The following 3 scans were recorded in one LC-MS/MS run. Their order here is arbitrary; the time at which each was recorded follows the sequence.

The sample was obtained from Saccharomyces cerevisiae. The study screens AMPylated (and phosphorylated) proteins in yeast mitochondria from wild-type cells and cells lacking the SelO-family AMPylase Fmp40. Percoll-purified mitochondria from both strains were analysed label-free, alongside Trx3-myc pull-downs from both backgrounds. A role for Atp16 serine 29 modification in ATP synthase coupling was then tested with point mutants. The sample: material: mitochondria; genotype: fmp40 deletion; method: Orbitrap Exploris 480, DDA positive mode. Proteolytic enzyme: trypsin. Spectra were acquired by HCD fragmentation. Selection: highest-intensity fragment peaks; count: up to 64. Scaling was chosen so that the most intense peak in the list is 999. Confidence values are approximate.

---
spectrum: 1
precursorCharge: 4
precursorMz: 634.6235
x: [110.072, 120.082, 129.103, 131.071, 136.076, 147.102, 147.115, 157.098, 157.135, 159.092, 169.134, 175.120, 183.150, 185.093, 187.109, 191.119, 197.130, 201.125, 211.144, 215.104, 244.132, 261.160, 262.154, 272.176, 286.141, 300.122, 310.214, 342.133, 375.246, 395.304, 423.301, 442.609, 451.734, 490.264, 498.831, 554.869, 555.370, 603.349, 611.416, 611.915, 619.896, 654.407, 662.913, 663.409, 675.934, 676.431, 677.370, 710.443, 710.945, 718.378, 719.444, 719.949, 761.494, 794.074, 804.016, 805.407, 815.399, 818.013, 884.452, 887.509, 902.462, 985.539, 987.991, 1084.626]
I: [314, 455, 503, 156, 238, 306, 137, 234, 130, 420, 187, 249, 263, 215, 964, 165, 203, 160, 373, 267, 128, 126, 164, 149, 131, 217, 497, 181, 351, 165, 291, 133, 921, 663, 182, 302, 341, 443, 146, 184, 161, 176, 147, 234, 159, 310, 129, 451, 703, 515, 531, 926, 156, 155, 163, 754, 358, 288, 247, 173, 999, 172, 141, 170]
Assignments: y1 (175.120) | y2 (262.154) | y4 (490.264) | y5 (603.349) | y6 (718.378) | y7 (805.407) | y8 (902.462) | y8^2 (451.734) | b2 (211.144) | b3 (310.214) | b4 (423.301) | b10^2 (554.869) | b11^2 (611.416) | b12^2 (675.934) | b13^2 (719.444) | y8-H2O (884.452) | b13-H2O^2 (710.443) | b13-NH3^2 (710.945) | a2 (183.150) | a4 (395.304) | internal SP-CO (157.098) | internal PV-CO (169.134) | internal SP (185.093) | internal PV (197.130) | internal IS (201.125) | internal PSD (300.122) | immonium H (110.072) | b10^2 13C (555.370) | b11^2 13C (611.915) | b13^2 13C (719.949)
Call: LPVIKPLPLHLESPVPSDIDISR
Conf.: 99%
Retention time: 63.8 min

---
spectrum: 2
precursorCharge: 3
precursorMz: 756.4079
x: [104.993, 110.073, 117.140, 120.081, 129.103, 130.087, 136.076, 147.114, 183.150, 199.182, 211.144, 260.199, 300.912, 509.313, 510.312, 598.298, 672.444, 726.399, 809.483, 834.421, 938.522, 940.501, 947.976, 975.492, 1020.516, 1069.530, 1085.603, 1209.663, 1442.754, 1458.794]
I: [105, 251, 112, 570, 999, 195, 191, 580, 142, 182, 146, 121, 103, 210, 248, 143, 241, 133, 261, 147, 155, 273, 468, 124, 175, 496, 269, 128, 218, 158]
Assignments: y1 (147.114) | y2 (260.199) | y7 (809.483) | y8 (938.522) | y9 (1085.603) | y12 (1442.754) | y18^2 (1020.516) | b7 (726.399) | b9 (940.501) | b10 (1069.530) | b17^2 (947.976) | y1-H2O (129.103) | y1-NH3 (130.087) | b2-NH3 (211.144) | immonium H (110.073) | immonium F (120.081)
Call: KVAQGQNVDEIFEHALDIIK
Conf.: 99%
Retention time: 78.7 min

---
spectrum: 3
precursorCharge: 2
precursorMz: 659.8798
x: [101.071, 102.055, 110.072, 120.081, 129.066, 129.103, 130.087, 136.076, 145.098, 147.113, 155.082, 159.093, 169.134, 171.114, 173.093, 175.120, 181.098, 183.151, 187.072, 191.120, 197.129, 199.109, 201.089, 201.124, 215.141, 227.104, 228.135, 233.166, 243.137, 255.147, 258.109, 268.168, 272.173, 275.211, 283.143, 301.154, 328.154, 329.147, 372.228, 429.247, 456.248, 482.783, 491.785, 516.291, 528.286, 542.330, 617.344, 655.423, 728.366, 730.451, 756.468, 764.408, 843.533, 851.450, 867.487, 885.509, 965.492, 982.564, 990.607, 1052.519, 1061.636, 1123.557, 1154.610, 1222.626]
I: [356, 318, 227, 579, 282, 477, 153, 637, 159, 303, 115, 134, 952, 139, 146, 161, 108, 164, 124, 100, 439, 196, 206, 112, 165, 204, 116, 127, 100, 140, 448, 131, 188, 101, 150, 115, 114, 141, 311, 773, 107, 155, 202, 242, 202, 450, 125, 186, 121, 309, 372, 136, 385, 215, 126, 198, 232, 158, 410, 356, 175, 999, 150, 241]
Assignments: y1 (147.113) | y2 (275.211) | y6 (730.451) | y7 (843.533) | y8 (990.607) | y9 (1061.636) | b2 (129.066) | b3 (258.109) | b4 (329.147) | y1-H2O (129.103) | y1-NH3 (130.087) | a2 (101.071) | a4 (301.154) | internal IENV (456.248) | immonium E (102.055) | immonium F (120.081)
Call: AGEAFIENVLKK
Conf.: 90%
Retention time: 49.0 min